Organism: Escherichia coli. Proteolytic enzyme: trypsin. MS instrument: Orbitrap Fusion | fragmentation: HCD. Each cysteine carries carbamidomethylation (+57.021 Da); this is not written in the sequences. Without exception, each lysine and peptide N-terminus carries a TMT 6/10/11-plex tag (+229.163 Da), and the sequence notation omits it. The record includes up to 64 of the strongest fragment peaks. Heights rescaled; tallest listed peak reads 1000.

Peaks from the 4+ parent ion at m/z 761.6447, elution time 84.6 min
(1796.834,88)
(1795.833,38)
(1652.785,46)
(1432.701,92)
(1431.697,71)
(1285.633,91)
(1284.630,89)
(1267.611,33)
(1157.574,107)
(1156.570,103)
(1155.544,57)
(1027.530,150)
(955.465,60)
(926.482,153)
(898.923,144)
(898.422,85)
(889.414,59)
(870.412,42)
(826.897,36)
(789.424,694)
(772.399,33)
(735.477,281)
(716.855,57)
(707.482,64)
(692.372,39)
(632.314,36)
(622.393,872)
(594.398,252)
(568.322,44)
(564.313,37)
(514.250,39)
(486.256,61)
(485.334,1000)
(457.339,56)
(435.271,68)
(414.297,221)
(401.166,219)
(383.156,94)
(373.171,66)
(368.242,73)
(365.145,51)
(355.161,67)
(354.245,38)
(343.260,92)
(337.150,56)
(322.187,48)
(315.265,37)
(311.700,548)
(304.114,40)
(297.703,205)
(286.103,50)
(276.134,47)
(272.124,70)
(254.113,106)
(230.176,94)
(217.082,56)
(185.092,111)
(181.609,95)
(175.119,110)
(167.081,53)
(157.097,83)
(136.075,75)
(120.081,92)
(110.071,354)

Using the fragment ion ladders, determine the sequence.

Neutral mass 3042.550 Da (precursor m/z 761.6447, 4+).

Starting from water plus a proton (19.018), the y series reads from the C-terminus:
y1 175.119: +156.101 = R
y2 322.187: +147.068 = F
y3 435.271: +113.084 = L/I
y4 564.313: +129.042 = E
y5 692.372: +128.059 = Q
y6 789.424: +97.052 = P
y7 926.482: +137.058 = H
y8 1027.530: +101.048 = T
y9 1156.570: +129.040 = E
y10 1284.630: +128.060 = Q
y11 1431.697: +147.067 = F
y? 1795.833: +364.136 = a gap of unknown composition
From the final y ion to the whole peptide (MH+): 1247.72 = a gap of unknown composition

b series, read from the N-terminus, beginning at a proton (1.007):
b1 343.260: +342.253 = L/I with the terminal +229.16
b2 414.297: +71.037 = A
b3 485.334: +71.037 = A
b4 622.393: +137.059 = H
b5 735.477: +113.084 = L/I

Across the two ladders, b 735.477 to the complement of y 1795.833: 513.25 = a gap of unknown composition

Partial sequence: LAAHL<gap 513.25><gap 364.136>FQETHPQELFR. L stands for leucine or isoleucine, which have the same mass.

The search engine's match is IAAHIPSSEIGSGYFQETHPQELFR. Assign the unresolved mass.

Gap 513.25 -> PSSEI (513.243)
Gap 364.136 -> GSGY (364.138)
Calculated mass 3042.540 Da; observed 3042.550 Da.

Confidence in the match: 0.99
Fragment matches: 110.071 = immonium H; 120.081 = immonium F; 136.075 = immonium Y; 157.097 = internal PS-CO; 167.081 = internal PS-H2O; 175.119 = y1; 185.092 = internal PS; 217.082 = internal SE; 254.113 = internal PSS-H2O; 272.124 = internal PSS; 276.134 = internal FQ; 286.103 = internal SSE-H2O; 304.114 = internal SSE; 311.700 = b4++; 322.187 = y2; 337.150 = internal PQE-H2O; 343.260 = b1; 355.161 = internal PQE; 365.145 = internal GSGY; 368.242 = b5++; 401.166 = internal PSSE; 414.297 = b2; 435.271 = y3; 457.339 = a3; 485.334 = b3; 514.250 = internal PSSEI; 564.313 = y4; 568.322 = b9++; 622.393 = b4; 692.372 = y5; 735.477 = b5; 772.399 = y6-NH3; 789.424 = y6; 889.414 = y15-H2O++; 898.422 = y15++; 898.923 = y15++ isotope; 926.482 = y7; 1027.530 = y8; 1156.570 = y9; 1157.574 = y9 isotope; 1267.611 = y10-NH3; 1284.630 = y10; 1285.633 = y10 isotope; 1431.697 = y11; 1432.701 = y11 isotope; 1795.833 = y15